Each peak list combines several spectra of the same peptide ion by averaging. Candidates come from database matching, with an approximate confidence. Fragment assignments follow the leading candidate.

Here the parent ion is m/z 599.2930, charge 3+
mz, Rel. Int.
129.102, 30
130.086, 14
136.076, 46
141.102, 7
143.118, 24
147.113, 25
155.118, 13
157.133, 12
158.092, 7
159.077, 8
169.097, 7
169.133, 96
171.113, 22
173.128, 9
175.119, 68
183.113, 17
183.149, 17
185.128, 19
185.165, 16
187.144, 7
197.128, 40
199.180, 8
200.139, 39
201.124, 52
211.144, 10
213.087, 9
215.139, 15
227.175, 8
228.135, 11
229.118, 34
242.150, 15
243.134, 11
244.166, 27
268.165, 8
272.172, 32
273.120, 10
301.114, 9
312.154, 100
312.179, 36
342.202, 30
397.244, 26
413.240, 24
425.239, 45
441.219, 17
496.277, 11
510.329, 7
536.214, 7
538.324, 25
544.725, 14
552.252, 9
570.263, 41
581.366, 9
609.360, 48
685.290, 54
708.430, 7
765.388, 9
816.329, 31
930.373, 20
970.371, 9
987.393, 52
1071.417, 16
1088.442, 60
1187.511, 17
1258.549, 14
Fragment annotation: 175.119 (y1 +R) | 312.179 (y2 +H) | 441.219 (y3 +E) | 570.263 (y4 +E) | 685.290 (y5 +D) | 816.329 (y6 +M) | 930.373 (y7 +N) | 987.393 (y8 +G) | 1088.442 (y9 +T) | 544.725 (y9^2) | 1187.511 (y10 +V) | 1258.549 (y11 +A) | 197.128 (b2 +PV) | 312.154 (b3 +D) | 425.239 (b4 +I) | 538.324 (b5 +L) | 609.360 (b6 +A) | 708.430 (b7 +V) | 158.092 (y1-NH3) | 552.252 (y4-H2O) | 970.371 (y8-NH3) | 1071.417 (y9-NH3) | 536.214 (y9-NH3^2) | 169.133 (a2) | 397.244 (a4) | 510.329 (a5) | 581.366 (a6) | 143.118 (AV-CO internal) | 157.133 (LA-CO internal) | 159.077 (TG internal) | 171.113 (AV internal) | 173.128 (VT-CO internal) | 183.113 (VT-H2O internal) | 185.128 (LA internal) | 199.180 (IL-CO internal) | 201.124 (VT internal) | 227.175 (IL internal) | 229.118 (DI internal) | 273.120 (TGN internal) | 342.202 (DIL internal) | 413.240 (DILA internal)
Best candidate: PVDILAVTGNMDEEHR 99%
Chemical formula: C75H122N22O27S; Theoretical neutral mass: 1794.8570 Da; Explained intensity: 75%; Backbone bonds with an ion: 14 of 15; Species: Escherichia coli

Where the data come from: Species sampled: Escherichia coli. These are HCD spectra.